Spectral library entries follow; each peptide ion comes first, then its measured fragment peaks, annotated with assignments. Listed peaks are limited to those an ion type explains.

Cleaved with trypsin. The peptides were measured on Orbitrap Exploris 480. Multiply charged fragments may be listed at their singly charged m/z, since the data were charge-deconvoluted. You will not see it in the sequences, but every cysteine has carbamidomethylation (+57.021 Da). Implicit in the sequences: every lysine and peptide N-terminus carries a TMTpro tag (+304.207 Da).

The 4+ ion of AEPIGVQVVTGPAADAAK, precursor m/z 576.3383
451.319[999] = y1; 772.450[492] = b5; 505.293[469] = b2; 522.356[335] = y2; 871.519[281] = b6;
715.429[189] = b4; 305.214[129] = tag ion; 593.392[114] = y3; 708.420[90] = y4; 376.251[88] = b1;
602.345[83] = b3; 999.576[81] = b7; 159.076[72] = int TG; 157.097[70] = int GV; 285.155[68] = int GVQ;
187.071[56] = int AD; 228.133[53] = int VQ; 200.139[52] = int VQ-CO; 169.097[51] = int PA; 779.455[51] = y5;
226.118[46] = int GPA; 355.160[45] = int PAAD; 477.299[39] = a2; 240.133[31] = int PAA; 687.433[24] = a4
Probability correct: 99%